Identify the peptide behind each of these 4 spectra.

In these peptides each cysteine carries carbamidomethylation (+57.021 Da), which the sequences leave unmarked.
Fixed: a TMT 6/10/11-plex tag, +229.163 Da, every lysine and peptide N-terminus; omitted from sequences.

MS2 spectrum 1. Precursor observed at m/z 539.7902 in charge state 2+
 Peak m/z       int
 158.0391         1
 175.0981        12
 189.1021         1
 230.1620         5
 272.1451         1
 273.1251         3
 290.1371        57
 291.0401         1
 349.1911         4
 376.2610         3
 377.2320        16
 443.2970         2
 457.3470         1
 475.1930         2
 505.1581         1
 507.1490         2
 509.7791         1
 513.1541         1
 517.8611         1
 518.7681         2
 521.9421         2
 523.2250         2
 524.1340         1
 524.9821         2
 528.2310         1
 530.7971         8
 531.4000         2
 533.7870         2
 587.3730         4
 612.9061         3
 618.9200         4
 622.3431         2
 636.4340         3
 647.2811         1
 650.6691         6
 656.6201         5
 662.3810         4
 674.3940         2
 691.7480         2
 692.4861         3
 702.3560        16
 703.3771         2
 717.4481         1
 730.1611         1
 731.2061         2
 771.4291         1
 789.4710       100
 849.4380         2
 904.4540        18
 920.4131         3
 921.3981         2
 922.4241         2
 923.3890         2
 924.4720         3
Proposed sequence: FPISDDR
Match confidence: confident, 99%
Mods: only the fixed ones
Theoretical neutral mass: 1077.5658 Da
Mass error: +0.1 ppm
Precursor neutral mass: 1077.566 Da
Residues the ladder does not order: P2-I3
Peak annotations:
272.15 → y2-H2O
273.13 → y2-NH3
290.14 → y2
377.23 → b1
475.19 → y4-NH3
528.23 → internal PISDD
530.80 → p-H2O²⁺
587.37 → b3
674.39 → b4
702.36 → y6
771.43 → b5-H2O
904.45 → b6

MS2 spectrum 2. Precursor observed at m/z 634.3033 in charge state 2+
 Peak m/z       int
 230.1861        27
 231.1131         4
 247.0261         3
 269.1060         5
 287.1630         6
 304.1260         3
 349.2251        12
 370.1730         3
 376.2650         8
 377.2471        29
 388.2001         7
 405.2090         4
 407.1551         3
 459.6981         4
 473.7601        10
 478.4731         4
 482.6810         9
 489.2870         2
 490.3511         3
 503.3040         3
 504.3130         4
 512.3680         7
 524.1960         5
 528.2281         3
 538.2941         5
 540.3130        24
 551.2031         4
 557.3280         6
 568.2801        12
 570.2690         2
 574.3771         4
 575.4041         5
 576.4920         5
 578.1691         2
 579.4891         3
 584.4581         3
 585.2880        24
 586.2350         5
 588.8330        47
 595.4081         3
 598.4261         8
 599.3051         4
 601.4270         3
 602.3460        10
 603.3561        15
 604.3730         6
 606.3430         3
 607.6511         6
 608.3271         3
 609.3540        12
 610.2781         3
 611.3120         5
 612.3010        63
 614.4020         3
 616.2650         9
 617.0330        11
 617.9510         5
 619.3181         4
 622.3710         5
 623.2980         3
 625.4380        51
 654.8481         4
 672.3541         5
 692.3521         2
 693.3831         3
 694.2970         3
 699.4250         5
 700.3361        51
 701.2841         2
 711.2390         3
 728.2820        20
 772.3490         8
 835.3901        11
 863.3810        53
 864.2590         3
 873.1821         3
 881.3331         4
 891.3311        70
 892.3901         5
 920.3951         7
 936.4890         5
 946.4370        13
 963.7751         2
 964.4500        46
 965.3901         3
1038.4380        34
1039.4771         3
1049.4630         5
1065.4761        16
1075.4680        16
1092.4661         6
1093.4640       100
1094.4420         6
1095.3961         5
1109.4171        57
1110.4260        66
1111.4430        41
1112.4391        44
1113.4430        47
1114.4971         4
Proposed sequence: FYCYTER
Match confidence: confident, 99%
Mods: only the fixed ones
Theoretical neutral mass: 1266.5906 Da
Mass error: +1.1 ppm
Precursor neutral mass: 1266.592 Da
Residues the ladder does not order: none
Peak annotations:
377.25 → b1
405.21 → y3
540.31 → b2
568.28 → y4
672.35 → a3
700.34 → b3
728.28 → y5
863.38 → b4
891.33 → y6
946.44 → b5-H2O
964.45 → b5
1075.47 → b6-H2O
1093.46 → b6

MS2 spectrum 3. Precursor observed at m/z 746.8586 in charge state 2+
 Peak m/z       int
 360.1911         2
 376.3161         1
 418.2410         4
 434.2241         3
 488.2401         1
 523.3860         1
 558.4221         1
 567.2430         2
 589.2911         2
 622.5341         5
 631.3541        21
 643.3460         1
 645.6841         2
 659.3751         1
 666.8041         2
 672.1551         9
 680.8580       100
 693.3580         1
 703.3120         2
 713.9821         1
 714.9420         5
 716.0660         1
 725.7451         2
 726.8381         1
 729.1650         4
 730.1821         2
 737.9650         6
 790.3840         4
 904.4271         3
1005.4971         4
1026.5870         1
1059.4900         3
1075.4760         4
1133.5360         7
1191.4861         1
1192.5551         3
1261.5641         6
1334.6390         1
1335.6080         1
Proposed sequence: GMPQM[+15.9949]NTQQVN
Match confidence: probable, 95%
Mods: oxidation on M5
Theoretical neutral mass: 1491.7013 Da
Mass error: +0.9 ppm
Precursor neutral mass: 1491.703 Da
Residues the ladder does not order: G1-M2, P3-Q4, V10-N11
Peak annotations:
360.19 → y3
418.24 → b2
488.24 → y4
589.29 → y5
643.35 → b4
703.31 → y6
790.38 → b5
904.43 → b6
1005.50 → b7
1075.48 → y9
1133.54 → b8
1261.56 → b9

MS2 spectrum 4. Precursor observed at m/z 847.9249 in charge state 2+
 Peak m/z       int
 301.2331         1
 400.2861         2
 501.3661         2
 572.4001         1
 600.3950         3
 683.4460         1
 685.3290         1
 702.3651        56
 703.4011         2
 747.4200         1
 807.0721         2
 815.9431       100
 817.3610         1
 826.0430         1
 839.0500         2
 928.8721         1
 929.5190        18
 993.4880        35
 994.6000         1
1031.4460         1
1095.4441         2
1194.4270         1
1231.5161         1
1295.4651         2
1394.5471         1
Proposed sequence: AVTVM[+15.9949]MDPNSTQR
Match confidence: probable, 85%
Mods: oxidation on M5
Theoretical neutral mass: 1693.8330 Da
Mass error: +1.3 ppm
Precursor neutral mass: 1693.835 Da
Residues the ladder does not order: A1-V2, T3-V4, P8-R13
Peak annotations:
400.29 → b2
572.40 → a4
600.40 → b4
685.33 → y6-NH3
702.37 → y6
747.42 → b5
817.36 → y7
993.49 → b7
1031.45 → y9-CH4SO
1095.44 → y9

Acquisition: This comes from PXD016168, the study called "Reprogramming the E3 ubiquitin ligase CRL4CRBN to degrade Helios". Derived from Homo sapiens. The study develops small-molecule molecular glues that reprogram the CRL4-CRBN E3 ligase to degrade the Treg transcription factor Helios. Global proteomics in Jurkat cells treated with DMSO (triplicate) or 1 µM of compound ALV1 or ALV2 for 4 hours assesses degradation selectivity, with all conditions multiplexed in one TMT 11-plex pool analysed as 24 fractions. Digestion enzyme: trypsin. Instrument: Orbitrap Fusion Lumos; fragmentation: CID.